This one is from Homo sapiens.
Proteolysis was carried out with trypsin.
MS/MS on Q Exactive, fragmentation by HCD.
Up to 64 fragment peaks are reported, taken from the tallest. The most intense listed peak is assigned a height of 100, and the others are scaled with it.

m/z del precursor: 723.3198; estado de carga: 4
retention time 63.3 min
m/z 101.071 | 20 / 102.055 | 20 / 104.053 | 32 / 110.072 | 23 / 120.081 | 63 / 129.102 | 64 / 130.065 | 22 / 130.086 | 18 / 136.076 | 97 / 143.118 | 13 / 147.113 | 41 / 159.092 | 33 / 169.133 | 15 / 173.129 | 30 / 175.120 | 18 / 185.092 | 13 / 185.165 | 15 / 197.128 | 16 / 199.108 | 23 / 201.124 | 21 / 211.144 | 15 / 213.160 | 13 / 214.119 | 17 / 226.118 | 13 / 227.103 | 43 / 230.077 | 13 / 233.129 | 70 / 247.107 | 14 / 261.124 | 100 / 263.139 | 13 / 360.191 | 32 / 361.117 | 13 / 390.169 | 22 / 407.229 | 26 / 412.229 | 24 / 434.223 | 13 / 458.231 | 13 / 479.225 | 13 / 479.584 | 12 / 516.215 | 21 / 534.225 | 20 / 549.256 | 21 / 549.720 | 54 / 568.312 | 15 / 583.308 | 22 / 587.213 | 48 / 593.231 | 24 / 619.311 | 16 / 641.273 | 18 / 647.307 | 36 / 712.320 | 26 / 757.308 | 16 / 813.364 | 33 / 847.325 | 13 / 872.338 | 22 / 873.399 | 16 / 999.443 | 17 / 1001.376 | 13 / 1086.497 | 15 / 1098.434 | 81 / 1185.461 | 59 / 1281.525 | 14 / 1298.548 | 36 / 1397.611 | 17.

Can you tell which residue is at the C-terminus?
Lysine (K)

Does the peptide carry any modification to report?
Modified: yes (oxidation on M1).

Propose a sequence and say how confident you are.
M[Oxidation]LESGLPEMNDPYVLSPEDDDDHQK - confident

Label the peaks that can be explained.
b2: 261.12
Imm-Y: 136.08
y9: 1098.43
a2: 233.13
y1-H2O: 129.10
y10: 1185.46
y9++: 549.72
int PEMND: 587.21
int PE: 227.10
y1: 147.11
y11: 1298.55
b6: 647.31
int PYV: 360.19
Imm-M: 104.05
int LS-CO: 173.13
y3: 412.23
y10++: 593.23
int PE-CO: 199.11
Imm-H: 110.07
b3: 390.17
b6-CH4SO: 583.31
y7: 872.34
int LS: 201.12
b5-H2O: 516.22
b5: 534.23
Imm-Q: 101.07
Imm-E: 102.06
y1-NH3: 130.09
y11-NH3++: 641.27
y12: 1397.61
y6: 757.31
b8: 873.40
b2-CH4SO: 197.13
a6: 619.31
int LP: 211.14
int VL-CO: 185.17
y11-NH3: 1281.53
int SP: 185.09
int MND: 361.12
int ND: 230.08
int YV: 263.14
int VL: 213.16
y8: 1001.38

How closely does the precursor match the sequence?
The theoretical value, m/z 723.3153, yields a relative error of +6.2 ppm.

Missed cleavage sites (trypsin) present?
There are none.